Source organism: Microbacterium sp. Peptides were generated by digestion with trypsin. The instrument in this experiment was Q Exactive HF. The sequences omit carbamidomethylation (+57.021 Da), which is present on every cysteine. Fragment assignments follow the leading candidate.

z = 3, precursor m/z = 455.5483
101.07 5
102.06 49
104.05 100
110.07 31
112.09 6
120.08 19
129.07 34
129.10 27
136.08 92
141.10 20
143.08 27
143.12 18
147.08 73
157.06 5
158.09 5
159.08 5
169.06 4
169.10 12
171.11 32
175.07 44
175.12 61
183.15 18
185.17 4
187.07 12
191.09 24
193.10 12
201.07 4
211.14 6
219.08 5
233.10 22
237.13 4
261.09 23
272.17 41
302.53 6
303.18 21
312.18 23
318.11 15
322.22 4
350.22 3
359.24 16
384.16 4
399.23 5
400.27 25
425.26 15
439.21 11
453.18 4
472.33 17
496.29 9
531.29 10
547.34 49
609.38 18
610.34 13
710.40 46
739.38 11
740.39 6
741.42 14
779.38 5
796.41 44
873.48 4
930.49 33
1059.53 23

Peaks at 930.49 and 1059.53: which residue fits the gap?
Measured gap 129.04 versus residue mass 129.04: a match to glutamate (E).

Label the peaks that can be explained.
| m/z | ion |
|---|---|
| 175.12 | y1 |
| 272.17 | y2 |
| 400.27 | y3 |
| 547.34 | y4 |
| 710.40 | y5 |
| 930.49 | y7 |
| 1059.53 | y8 |
| 175.07 | b2 |
| 158.09 | y1-NH3 |
| 157.06 | b2-H2O |
| 147.08 | a2 |
| 159.08 | internal-EG-CO |
| 169.06 | internal-EG-H2O |
| 187.07 | internal-EG |
| 191.09 | internal-SM-CO |
| 201.07 | internal-SM-H2O |
| 219.08 | internal-SM |
| 233.10 | internal-ME-CO |
| 261.09 | internal-ME |
| 318.11 | internal-MEG |
| 384.16 | internal-GYY |
| 102.06 | imm(E) |
| 104.05 | imm(M) |
| 112.09 | imm(R-NH3) |
| 120.08 | imm(F) |
| 136.08 | imm(Y) |

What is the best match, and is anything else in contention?
SSMEGYYFKPR [95%]

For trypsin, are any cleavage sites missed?
No missed cleavages.